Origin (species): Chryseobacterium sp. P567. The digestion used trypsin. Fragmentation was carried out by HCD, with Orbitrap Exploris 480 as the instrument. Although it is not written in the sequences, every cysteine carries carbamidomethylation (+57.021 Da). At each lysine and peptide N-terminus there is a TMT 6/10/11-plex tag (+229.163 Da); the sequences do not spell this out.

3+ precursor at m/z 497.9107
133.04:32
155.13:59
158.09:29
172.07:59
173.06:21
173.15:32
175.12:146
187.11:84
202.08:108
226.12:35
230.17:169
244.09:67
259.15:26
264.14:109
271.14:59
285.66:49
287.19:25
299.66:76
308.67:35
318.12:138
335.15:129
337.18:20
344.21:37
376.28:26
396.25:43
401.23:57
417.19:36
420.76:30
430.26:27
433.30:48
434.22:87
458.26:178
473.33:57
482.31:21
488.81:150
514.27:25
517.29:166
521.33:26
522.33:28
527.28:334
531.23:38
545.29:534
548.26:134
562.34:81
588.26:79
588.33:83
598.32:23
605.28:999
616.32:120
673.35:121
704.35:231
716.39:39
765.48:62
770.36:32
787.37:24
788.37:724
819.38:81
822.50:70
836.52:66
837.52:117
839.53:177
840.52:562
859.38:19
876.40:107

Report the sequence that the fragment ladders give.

Precursor m/z = 497.9107, charge = 3+, neutral mass = 1490.710 Da.

y series, C-terminal end first, starting from the mass of water plus a proton (19.018):
y1 175.12: +156.10 = R
y2 335.15: +160.03 = C(+57.02)
y3 434.22: +99.07 = V
y4 548.26: +114.04 = N
y5 605.28: +57.02 = G
y6 704.35: +99.07 = V
y7 819.38: +115.03 = D
y8 876.40: +57.02 = G
Intact peptide (MH+) less the final y ion: 615.32 = a gap, not read here

b ladder from the N-terminus, baseline proton = 1.007:
b1 287.19: +286.18 = G with the terminal +229.16
b2 344.21: +57.02 = G
b3 401.23: +57.02 = G
b4 458.26: +57.03 = G
b5 545.29: +87.03 = S
b6 616.32: +71.03 = A
b7 673.35: +57.03 = G
b8 788.37: +115.02 = D

Match = GGGGSAGDVGNVCR, mass (calc.) = 1490.710 Da.

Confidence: 0.99
Annotated peaks:
m/z 605.28: y5
m/z 788.37: b8
m/z 545.29: b5
m/z 527.28: b5-H2O
m/z 704.35: y6
m/z 458.26: b4
m/z 230.17: whole tag
m/z 517.29: a5
m/z 175.12: y1
m/z 318.12: y2-NH3
m/z 548.26: y4
m/z 335.15: y2
m/z 673.35: b7
m/z 616.32: b6
m/z 876.40: y8
m/z 434.22: y3
m/z 588.33: a6
m/z 819.38: y7
m/z 588.26: y5-NH3
m/z 244.09: internal-AGD
m/z 172.07: internal-GN
m/z 271.14: internal-VGN
m/z 401.23: b3
m/z 531.23: y4-NH3
m/z 344.21: b2
m/z 417.19: y3-NH3
m/z 770.36: b8-H2O
m/z 133.04: imm. C(cam)
m/z 158.09: y1-NH3
m/z 430.26: a4
m/z 287.19: b1
m/z 598.32: b6-H2O
m/z 173.06: internal-GD
m/z 859.38: y8-NH3